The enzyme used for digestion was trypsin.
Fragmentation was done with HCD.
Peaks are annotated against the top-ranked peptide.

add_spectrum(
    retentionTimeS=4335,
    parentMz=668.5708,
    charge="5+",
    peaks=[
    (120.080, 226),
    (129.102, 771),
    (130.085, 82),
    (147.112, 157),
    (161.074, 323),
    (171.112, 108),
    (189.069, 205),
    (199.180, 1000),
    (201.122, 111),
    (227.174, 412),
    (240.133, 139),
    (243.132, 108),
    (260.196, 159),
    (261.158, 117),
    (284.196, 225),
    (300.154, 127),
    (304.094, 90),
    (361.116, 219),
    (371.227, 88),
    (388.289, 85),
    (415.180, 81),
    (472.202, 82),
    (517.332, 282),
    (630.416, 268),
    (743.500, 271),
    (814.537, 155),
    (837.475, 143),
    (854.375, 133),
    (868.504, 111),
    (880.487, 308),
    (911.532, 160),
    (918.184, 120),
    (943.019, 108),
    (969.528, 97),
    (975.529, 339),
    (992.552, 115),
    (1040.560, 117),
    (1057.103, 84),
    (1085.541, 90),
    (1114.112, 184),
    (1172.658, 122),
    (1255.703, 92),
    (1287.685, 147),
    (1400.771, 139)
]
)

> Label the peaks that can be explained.
147.112 y1 +K; 260.196 y2 +L; 388.289 y3 +K; 517.332 y4 +E; 630.416 y5 +I; 743.500 y6 +L; 814.537 y7 +A; 1172.658 y10 +DNE; 1287.685 y11 +D; 1400.771 y12 +L; 943.019 y16²⁺; 992.552 y17²⁺ +V; 1114.112 y19²⁺ +DK; 1255.703 y22²⁺ +GLI; 837.475 y22³⁺; 880.487 y23³⁺ +E; 918.184 y24³⁺ +I; 975.529 y26³⁺ +GD; 227.174 b2 +LL; 284.196 b3 +G; 129.102 y1-H2O; 130.085 y1-NH3; 199.180 a2; 161.074 GM-CO internal; 171.112 LG internal; 189.069 GM internal; 243.132 IE internal; 300.154 IEG internal; 304.094 MGD internal; 361.116 GMGD internal; 371.227 ELK internal; 415.180 GDIE internal

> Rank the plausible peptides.
1) LLGMGDIEGLIDKVNELKLDDNEALIEKLK | high

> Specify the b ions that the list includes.
b2 and b3.

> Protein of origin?
Signal recognition particle subunit SRP54 (SRP54, P61011), residues 294 to 323.

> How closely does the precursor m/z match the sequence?
Calculated m/z: 668.5684; error: +3.6 ppm.